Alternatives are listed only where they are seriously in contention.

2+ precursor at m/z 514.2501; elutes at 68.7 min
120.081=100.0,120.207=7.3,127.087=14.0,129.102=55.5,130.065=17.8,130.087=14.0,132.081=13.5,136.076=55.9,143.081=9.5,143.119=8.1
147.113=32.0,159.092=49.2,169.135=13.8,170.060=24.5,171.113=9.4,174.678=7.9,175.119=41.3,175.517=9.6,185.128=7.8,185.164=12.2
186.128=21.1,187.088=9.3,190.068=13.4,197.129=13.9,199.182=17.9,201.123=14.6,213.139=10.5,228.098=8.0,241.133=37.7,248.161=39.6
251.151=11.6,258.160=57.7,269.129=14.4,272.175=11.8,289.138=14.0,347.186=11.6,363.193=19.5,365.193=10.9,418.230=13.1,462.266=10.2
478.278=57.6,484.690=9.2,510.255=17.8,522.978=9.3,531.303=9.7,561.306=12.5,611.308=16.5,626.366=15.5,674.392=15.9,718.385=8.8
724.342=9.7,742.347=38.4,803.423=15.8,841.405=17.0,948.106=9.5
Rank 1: WVMTFDTK [very strong, 99%]
Modifications: none; Intensity explained: 41%; Backbone bonds with an ion: 7 of 7; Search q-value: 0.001; Observed mass: 1026.486 Da; Residues the ladder does not order: none
Peaks accounted for:
y1	147.113
y2	248.161
y3	363.193
y4	510.255
y5	611.308
y6	742.347
y7	841.405
y1-H2O	129.102
y1-NH3	130.087
y6-H2O	724.342
a2	258.160
immonium F	120.081
immonium W	159.092

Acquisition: The digest was prepared with trypsin. Acquisition was done on Q Exactive HF.